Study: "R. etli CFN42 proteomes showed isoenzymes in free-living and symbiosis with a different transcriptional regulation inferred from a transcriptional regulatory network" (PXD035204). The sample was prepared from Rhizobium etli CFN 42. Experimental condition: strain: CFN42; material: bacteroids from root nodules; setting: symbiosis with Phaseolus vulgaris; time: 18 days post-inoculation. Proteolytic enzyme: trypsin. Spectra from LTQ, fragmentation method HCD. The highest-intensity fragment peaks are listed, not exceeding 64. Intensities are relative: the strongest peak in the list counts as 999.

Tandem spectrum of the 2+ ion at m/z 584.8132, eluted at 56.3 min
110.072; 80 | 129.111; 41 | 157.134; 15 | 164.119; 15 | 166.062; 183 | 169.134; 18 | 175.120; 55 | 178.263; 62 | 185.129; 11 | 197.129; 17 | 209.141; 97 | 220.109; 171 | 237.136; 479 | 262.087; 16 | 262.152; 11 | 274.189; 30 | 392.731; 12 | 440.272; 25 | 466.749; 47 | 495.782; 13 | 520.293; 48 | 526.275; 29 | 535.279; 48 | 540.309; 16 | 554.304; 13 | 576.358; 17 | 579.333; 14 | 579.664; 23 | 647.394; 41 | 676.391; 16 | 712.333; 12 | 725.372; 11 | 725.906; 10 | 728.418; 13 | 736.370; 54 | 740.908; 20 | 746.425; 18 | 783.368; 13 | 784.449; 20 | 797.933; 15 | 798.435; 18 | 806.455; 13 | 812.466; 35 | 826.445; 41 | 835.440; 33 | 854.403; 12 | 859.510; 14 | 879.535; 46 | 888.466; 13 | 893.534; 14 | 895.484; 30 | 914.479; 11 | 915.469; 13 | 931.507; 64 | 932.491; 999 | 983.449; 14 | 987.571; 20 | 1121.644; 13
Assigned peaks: 175.120 y1+; 520.293 y4+; 736.370 y6+; 835.440 y7+; 932.491 y8+; 466.749 y8++; 535.279 y9++; 237.136 b2+; 914.479 y8-H2O+; 915.469 y8-NH3+; 526.275 y9-H2O++; 209.141 a2+; 169.134 int. PV-CO; 197.129 int. PV; 110.072 immonium H
Sequences that fit:
* VHPVTN[Deamidated]TIMR: 98%
Modifications: deamidation on N6
Molecular formula: C50H85N15O15S
Calculated monoisotopic mass: 1167.6070 Da
Mass error: +4.1 ppm
Intensity explained: 62%
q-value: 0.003
Taxon: Rhizobium etli
Precursor neutral mass: 1167.612 Da